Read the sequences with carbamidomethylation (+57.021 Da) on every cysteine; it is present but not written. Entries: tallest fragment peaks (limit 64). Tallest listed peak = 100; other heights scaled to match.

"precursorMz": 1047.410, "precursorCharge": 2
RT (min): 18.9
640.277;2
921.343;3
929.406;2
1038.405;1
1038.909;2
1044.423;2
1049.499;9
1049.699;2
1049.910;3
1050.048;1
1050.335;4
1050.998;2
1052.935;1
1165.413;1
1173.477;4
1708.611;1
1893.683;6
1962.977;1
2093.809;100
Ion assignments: 640.277 y5, 921.343 b8, 929.406 y8, 1038.405 precursor-H2O 2+, 1038.909 precursor-NH3 2+, 1044.423 y9, 1165.413 b10, 1173.477 y10, 1893.683 y16, 2093.809 precursor
Match: SLGECCDVEDSTTCFN(deam)AK - 0.85
PTMs: deamidation on N16
Share of listed intensity explained: 84%
Bonds covered: 5 of 17
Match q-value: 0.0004
Stretches of unproven order: S1-L2, G3-V8, S11-T13, C14-K18

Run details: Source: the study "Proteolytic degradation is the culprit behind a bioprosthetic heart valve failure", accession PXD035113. The sample is from Homo sapiens. Protein digestion was performed with trypsin. The peptides were measured on maXis.